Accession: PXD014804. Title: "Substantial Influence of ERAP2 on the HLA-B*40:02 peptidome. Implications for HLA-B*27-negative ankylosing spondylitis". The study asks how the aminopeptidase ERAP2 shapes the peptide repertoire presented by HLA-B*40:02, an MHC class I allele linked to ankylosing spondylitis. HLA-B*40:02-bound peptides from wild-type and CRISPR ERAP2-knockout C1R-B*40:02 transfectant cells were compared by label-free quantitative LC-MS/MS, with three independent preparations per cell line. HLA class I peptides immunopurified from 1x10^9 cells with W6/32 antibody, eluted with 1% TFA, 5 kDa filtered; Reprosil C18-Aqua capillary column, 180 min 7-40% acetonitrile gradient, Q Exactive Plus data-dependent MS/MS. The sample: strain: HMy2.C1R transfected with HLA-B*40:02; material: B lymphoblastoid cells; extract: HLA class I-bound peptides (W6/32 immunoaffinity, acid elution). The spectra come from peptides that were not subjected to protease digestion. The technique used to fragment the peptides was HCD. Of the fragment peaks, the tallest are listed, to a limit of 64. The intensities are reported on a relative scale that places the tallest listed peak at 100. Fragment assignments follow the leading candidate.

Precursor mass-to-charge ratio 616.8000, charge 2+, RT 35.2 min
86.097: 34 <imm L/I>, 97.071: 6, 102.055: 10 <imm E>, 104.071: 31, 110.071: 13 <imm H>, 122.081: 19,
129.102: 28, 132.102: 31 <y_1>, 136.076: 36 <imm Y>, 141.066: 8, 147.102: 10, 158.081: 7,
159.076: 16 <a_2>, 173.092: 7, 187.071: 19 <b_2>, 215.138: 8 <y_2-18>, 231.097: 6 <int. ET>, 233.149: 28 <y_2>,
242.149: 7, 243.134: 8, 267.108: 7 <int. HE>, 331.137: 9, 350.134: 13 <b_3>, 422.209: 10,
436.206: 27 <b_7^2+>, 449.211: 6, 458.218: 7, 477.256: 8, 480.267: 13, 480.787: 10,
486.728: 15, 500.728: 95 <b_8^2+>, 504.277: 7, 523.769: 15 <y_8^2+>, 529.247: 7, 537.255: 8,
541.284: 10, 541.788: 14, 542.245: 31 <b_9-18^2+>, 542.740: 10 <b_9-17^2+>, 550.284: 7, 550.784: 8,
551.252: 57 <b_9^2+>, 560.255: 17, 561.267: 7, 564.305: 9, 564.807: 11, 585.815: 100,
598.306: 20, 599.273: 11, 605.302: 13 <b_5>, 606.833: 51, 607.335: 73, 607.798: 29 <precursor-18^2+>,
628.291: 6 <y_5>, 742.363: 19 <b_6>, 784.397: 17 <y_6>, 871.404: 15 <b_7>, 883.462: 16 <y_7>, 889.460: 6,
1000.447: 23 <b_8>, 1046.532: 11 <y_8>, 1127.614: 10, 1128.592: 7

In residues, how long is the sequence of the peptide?
A total of 10 residues.

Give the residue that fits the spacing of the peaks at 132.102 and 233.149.
The spacing of 101.047 matches threonine (T), whose residue mass is 101.048.

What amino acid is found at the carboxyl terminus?
L/I = leucine or isoleucine.

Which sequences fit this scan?
GEYVRHEETL (0.99)